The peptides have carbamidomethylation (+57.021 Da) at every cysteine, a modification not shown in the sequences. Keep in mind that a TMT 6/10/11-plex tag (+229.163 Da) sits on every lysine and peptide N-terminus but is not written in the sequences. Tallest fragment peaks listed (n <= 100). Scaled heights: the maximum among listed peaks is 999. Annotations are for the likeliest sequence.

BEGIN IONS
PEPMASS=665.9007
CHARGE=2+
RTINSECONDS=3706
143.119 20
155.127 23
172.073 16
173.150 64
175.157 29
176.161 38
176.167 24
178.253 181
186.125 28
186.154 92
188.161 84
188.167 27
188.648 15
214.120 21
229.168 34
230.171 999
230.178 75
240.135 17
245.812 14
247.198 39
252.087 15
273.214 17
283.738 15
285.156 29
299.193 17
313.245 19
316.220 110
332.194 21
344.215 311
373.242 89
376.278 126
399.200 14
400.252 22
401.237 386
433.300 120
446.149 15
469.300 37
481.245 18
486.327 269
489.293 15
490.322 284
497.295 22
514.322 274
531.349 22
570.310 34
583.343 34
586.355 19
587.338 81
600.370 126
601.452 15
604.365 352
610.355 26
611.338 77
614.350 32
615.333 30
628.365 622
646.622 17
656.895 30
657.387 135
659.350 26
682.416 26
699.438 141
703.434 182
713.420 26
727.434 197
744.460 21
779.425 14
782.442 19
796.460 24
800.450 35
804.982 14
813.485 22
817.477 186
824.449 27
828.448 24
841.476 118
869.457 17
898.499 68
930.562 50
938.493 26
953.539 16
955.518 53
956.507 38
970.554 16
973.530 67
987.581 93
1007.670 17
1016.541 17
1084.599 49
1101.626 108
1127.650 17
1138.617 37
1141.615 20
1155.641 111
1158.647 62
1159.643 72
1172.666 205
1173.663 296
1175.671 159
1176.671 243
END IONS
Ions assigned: [(172.073, "NG internal"), (186.125, "NV-CO internal"), (214.120, "NV internal"), (230.171, "intact tag"), (285.156, "GLN internal"), (316.220, "a(1)"), (344.215, "b(1)"), (373.242, "a(2)"), (376.278, "y(1)"), (401.237, "b(2)"), (433.300, "y(2)"), (486.327, "a(3)"), (490.322, "y(3)"), (497.295, "b(3)-NH3"), (514.322, "b(3)"), (586.355, "y(4)-H2O"), (587.338, "y(4)-NH3"), (600.370, "a(4)"), (604.365, "y(4)"), (610.355, "b(4)-H2O"), (611.338, "b(4)-NH3"), (628.365, "b(4)"), (656.895, "p-H2O++"), (657.387, "p-NH3++"), (699.438, "a(5)"), (703.434, "y(5)"), (727.434, "b(5)"), (800.450, "y(6)-NH3"), (813.485, "a(6)"), (817.477, "y(6)"), (824.449, "b(6)-NH3"), (841.476, "b(6)"), (898.499, "b(7)"), (930.562, "y(7)"), (938.493, "b(8)-NH3"), (955.518, "b(8)"), (970.554, "y(8)-NH3"), (987.581, "y(8)")]
Leading candidate: NGLNVNGGK
Conf.: very high
Mods: only the fixed ones
Theoretical neutral mass: 1329.7770 Da
Precursor error: +7.4 ppm
Bond coverage: 8 of 8
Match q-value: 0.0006
Taxon: Desulfitobacterium hafniense
Measured neutral mass: 1329.787 Da
Peptide ends: one end was not made by the enzyme
Residues whose order the peaks leave open: none

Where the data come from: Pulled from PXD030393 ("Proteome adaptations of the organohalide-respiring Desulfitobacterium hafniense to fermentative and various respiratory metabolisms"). The origin of the sample is Desulfitobacterium hafniense DCB-2. Sample conditions: strain: DCB-2; material: cells; extract: OFF-Gel peptide fraction; fraction: 12. The peptides come from proteins digested with trypsin. Instrument: Orbitrap Fusion Lumos (fragmentation by HCD).